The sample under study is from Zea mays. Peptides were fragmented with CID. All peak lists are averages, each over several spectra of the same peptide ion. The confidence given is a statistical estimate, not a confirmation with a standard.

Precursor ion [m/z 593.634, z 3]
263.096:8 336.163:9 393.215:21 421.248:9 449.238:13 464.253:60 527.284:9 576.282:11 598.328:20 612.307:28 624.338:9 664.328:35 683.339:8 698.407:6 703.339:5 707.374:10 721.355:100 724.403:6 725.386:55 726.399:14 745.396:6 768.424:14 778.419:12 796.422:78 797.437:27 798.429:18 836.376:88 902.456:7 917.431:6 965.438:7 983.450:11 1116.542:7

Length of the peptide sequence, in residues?
Length: 16 residues.

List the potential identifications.
TPHIYLAFDGAEAFAR
Est. probability: 99%

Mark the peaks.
[(263.096, "internal FD"), (336.163, "b(3)"), (393.215, "y(3)"), (421.248, "a(4)"), (449.238, "b(4)"), (464.253, "y(4)"), (527.284, "internal HIYL"), (576.282, "y(5)-NH3"), (612.307, "b(5)"), (624.338, "internal PHIYL"), (664.328, "y(6)"), (703.339, "y(7)-H2O"), (707.374, "b(6)-H2O"), (721.355, "y(7)"), (725.386, "b(6)"), (726.399, "b(6) M+1"), (768.424, "a(7)"), (778.419, "b(7)-H2O"), (796.422, "b(7)"), (797.437, "b(7) M+1"), (798.429, "b(7) M+2"), (836.376, "y(8)"), (965.438, "y(9)-H2O"), (983.450, "y(9)")]